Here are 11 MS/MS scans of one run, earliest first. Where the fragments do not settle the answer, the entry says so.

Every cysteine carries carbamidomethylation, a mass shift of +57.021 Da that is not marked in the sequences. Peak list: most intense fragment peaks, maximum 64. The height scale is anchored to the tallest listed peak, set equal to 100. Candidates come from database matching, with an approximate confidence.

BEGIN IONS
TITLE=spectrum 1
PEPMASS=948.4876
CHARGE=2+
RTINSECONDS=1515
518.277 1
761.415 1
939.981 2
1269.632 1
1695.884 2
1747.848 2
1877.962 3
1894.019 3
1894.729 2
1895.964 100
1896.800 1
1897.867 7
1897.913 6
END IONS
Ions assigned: 518.277 y4, 761.415 y6, 1695.884 y14, 939.981 precursor-NH3++, 1895.964 precursor
Sequence: AEVNTITYDKDKIEEK
P(correct): 0.60
Other possibilities: -
Observed mass: 1894.961 Da

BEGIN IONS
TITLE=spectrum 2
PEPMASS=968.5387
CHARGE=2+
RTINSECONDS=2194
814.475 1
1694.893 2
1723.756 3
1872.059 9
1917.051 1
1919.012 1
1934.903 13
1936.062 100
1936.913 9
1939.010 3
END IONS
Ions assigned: 814.475 y7, 1694.893 y15, 1936.062 precursor
Sequence: LKGSFIM[+15.9949]SLEKPETIAR
P(correct): 0.60
Other possibilities: -
Observed mass: 1935.063 Da

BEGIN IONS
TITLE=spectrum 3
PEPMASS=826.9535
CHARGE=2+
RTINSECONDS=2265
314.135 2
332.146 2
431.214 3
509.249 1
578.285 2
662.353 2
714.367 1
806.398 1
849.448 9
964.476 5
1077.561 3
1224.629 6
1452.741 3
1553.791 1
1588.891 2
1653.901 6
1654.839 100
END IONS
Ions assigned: no ion series assigned
Sequence: LIKDTDFVIVTM[+15.9949]NK
P(correct): 0.60
Other possibilities: -
Observed mass: 1651.892 Da
Probably co-isolated: TTEVFLDPNKFSEK, 2+, precursor 827.92. Ions: 332.146 b3, 431.214 b4, 578.285 b5, 806.398 b7, 849.448 y7, 964.476 y8, 1077.561 y9, 1224.629 y10, 1452.741 y12, 1553.791 y13

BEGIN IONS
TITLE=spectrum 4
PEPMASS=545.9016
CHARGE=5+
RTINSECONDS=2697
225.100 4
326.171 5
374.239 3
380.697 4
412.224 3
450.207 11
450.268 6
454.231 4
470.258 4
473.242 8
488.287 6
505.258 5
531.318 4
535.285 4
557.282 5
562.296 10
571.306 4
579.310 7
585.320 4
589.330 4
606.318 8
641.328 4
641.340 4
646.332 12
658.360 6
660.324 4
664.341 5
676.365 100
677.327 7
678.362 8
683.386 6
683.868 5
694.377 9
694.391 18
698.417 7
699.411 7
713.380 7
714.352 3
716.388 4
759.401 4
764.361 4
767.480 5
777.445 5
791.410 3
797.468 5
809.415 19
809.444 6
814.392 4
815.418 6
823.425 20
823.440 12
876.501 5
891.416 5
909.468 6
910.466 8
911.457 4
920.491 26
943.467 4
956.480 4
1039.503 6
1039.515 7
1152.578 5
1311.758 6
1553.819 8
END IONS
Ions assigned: 531.318 y4, 694.391 y5, 809.415 y6, 910.466 y7, 1039.503 y8, 1152.578 y9, 683.868 y11++, 698.417 b6, 797.468 b7, 676.365 y5-H2O, 791.410 y6-H2O, 956.480 y16-NH3++, 450.207 internal PSHQ, 664.341 internal PSHQIT
Sequence: IIKIDDVIPSHQITLETDYDRIK
P(correct): 0.90
Other possibilities: -
Molecular formula: C122H201N31O39
Explained intensity: 39%
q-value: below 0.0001
Observed mass: 2724.472 Da

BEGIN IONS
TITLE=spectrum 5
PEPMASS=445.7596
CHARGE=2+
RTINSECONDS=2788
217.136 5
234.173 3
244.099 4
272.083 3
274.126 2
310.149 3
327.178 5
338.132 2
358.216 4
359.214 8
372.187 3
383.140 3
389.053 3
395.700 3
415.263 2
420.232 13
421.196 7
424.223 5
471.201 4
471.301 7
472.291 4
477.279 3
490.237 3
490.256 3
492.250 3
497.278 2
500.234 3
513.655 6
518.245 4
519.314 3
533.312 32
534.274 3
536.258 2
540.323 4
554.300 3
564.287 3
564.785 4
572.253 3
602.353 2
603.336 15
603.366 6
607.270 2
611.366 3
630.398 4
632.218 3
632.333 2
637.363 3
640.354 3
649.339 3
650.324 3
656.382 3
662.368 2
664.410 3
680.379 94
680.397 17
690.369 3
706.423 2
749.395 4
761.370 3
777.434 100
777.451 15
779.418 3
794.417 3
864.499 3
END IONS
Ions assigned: 420.232 y3, 533.312 y4, 680.379 y5, 777.434 y6, 358.216 b3, 471.301 b4, 274.126 internal LC, 421.196 internal FLC, 518.245 internal PFLC, 534.274 internal FLCL
Sequence: IPFLCLK
P(correct): 0.80
Other possibilities: -
Observed mass: 889.505 Da

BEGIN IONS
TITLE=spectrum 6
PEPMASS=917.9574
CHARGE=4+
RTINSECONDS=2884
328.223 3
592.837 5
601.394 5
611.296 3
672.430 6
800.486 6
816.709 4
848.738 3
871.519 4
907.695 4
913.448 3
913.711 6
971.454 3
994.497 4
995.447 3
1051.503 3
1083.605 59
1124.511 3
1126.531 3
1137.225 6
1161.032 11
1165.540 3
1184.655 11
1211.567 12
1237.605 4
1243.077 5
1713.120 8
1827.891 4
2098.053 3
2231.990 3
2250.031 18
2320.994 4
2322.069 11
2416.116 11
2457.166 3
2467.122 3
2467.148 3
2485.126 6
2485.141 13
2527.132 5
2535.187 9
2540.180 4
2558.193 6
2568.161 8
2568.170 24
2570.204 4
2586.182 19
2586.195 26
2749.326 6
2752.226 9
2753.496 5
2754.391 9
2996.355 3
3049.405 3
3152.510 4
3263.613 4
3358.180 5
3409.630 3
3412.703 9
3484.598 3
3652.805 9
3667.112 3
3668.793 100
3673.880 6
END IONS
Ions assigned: 601.394 y5, 672.430 y6, 800.486 y7, 871.519 y8, 1083.605 y10, 1184.655 y11, 592.837 y11++, 611.296 b10++, 2322.069 b18, 2485.141 b19, 1243.077 b19++, 2586.182 b20, 3409.630 b28, 2467.122 b19-H2O, 2568.170 b20-H2O, 2558.193 a20, 913.448 precursor-H2O++++, 3668.793 precursor
Sequence: EQFLKEPYADWYIKEHDEYTPDAQAIVELK
P(correct): 0.90
Other possibilities: -
Molecular formula: C170H246N38O53
Explained intensity: 51%
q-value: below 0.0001
Taxon: Chryseobacterium nematophagum
Observed mass: 3667.800 Da

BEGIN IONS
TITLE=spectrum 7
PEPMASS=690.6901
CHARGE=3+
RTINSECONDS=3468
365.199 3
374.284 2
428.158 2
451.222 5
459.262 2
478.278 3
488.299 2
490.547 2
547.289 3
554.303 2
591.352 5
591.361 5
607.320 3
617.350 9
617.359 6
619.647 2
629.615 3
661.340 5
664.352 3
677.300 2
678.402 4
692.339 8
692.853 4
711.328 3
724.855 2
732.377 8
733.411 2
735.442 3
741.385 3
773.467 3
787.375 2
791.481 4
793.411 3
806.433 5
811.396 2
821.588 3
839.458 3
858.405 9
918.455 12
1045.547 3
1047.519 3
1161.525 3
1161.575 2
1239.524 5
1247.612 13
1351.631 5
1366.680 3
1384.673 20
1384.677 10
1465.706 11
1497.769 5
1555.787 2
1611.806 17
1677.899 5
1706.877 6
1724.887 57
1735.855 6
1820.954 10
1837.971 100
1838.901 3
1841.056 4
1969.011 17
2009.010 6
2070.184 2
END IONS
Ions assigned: 617.350 y5, 732.377 y6, 918.455 y7, 1247.612 y10, 1384.673 y11, 1497.769 y12, 1611.806 y13, 1724.887 y14, 1837.971 y15, 1969.011 y16, 459.262 b4, 451.222 y7-NH3++, 1366.680 y11-H2O, 1706.877 y14-H2O, 1820.954 y15-NH3, 806.433 b7-NH3, 661.340 b11-NH3++, 478.278 internal LNIH
Sequence: TMLLNIHSLEWDEDLLK
P(correct): 0.99
Other possibilities: -
Molecular formula: C93H148N22O29S
Explained intensity: 63%
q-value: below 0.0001
Taxon: Chryseobacterium nematophagum
Observed mass: 2069.048 Da

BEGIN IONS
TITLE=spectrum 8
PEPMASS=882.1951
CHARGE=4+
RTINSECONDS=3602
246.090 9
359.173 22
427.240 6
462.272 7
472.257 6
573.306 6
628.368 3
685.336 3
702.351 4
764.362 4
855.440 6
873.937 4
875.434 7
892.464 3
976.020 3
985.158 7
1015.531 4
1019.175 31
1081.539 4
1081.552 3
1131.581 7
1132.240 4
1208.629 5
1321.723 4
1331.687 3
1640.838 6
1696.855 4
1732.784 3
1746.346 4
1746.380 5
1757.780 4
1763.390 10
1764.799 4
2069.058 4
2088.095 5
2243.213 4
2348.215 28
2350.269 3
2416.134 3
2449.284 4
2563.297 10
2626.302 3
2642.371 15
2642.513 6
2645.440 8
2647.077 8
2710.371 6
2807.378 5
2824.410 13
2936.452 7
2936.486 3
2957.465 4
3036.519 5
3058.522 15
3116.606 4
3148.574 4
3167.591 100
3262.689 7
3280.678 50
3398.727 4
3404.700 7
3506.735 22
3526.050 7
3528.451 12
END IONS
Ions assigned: 462.272 y4, 1208.629 y10, 1321.723 y11, 976.020 y17++, 2088.095 y18, 2348.215 y20, 2449.284 y21, 2563.297 y22, 2710.371 y23, 2824.410 y24, 985.158 y25+++, 3167.591 y27, 3280.678 y28, 1640.838 y28++, 1132.240 y29+++, 246.090 b2, 359.173 b3, 472.257 b4, 573.306 b5, 702.351 b6, 2807.378 y24-NH3, 2936.452 y25-NH3, 3036.519 y26-H2O, 3262.689 y28-H2O, 1763.390 precursor++
Sequence: MNILTENFNTPYHSAPFNIIKNEDFLPAFK
P(correct): 0.99
Other possibilities: -
Molecular formula: C164H241N39O46S
Explained intensity: 57%
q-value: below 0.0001
Observed mass: 3524.751 Da

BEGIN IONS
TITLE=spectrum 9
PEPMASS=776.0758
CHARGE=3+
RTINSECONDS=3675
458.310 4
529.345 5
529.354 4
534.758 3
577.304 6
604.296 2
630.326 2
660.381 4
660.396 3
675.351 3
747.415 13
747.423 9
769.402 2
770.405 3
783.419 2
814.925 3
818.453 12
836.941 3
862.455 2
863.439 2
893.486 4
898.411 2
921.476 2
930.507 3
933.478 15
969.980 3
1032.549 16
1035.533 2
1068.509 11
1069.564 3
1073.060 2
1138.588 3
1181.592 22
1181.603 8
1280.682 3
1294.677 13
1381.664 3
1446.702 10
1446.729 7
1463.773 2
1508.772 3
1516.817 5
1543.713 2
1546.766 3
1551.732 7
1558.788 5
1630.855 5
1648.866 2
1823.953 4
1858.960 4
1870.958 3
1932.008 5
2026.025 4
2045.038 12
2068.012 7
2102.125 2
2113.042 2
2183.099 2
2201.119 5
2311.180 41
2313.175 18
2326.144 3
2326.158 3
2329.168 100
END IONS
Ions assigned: 458.310 y4, 529.345 y5, 660.381 y6, 747.415 y7, 818.453 y8, 933.478 y9, 1032.549 y10, 769.402 b7, 1068.509 b10, 534.758 b10++, 1181.592 b11, 1294.677 b12, 1508.772 b14, 1069.564 y20-H2O++, 770.405 precursor-NH3+++
Sequence: GITNFHVPSDIIVDASMAALVR
P(correct): 0.90
Other possibilities: -
Molecular formula: C103H168N28O31S
Explained intensity: 28%
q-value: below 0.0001
Observed mass: 2325.206 Da
Probably co-isolated: QGVDADINGLRQVLDNLTMEK, 3+, precursor 777.07. Ions: 1516.817 y13, 1630.855 y14, 1858.960 y16, 2045.038 y18, 2201.119 y20

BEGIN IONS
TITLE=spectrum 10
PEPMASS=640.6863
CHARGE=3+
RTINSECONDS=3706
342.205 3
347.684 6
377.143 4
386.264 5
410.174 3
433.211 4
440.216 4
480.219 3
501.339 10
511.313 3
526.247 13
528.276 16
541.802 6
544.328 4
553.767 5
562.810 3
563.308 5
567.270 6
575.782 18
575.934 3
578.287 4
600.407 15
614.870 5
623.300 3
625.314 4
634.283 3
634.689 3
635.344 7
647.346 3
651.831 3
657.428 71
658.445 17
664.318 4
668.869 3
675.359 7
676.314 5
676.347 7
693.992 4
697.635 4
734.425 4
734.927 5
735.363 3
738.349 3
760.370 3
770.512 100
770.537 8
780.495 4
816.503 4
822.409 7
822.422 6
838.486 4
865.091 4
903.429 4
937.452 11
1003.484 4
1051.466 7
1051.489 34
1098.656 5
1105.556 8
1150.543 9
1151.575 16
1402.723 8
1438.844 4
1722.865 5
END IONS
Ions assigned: 501.339 y4, 600.407 y5, 657.428 y6, 770.512 y7, 1098.656 y10, 528.276 b5, 675.359 b6, 822.409 b7, 937.452 b8, 1051.489 b9, 526.247 b9++, 1150.543 b10, 575.782 b10++, 567.270 b10-NH3++, 651.831 b12-H2O++, 1402.723 b13-NH3, 647.346 a6, 634.689 precursor-H2O+++, 377.143 internal FDN
Sequence: KEAAQFFDNVIGVILQK
P(correct): 0.90
Other possibilities: -
Molecular formula: C89H142N22O25
Explained intensity: 61%
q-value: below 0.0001
Taxon: Chryseobacterium nematophagum
Observed mass: 1919.037 Da

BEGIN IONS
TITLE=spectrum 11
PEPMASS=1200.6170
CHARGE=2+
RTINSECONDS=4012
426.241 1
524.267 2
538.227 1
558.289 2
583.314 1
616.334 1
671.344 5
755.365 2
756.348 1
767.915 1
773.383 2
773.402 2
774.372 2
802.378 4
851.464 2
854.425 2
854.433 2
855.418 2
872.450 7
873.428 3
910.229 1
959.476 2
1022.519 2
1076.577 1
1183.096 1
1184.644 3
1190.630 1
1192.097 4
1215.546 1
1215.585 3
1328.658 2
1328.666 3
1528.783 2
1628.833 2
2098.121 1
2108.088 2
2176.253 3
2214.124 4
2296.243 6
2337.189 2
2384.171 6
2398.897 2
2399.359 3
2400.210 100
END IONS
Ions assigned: 524.267 y4, 671.344 y5, 802.378 y6, 873.428 y7, 1215.585 y10, 1328.658 y11, 1528.783 y13, 1022.519 y18++, 2214.124 y20, 558.289 b6, 773.383 b8, 872.450 b9, 959.476 b10, 755.365 b8-H2O, 756.348 b8-NH3, 854.433 b9-H2O, 855.418 b9-NH3, 2108.088 b20-NH3, 1192.097 precursor-NH3++, 2400.210 precursor
Sequence: VSIGNSSQVSLLDNIAMFTFEK
P(correct): 0.99
Other possibilities: -
Molecular formula: C106H170N26O35S
Explained intensity: 75%
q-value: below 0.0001
Taxon: Chryseobacterium nematophagum
Observed mass: 2399.219 Da

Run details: The biological source of the sample is Chryseobacterium nematophagum. Sample details: material: culture supernatant (secreted proteins); time: overnight culture; extract: TCA precipitation. Enzymatic digestion was performed using trypsin. The measurements were made on timsTOF HT.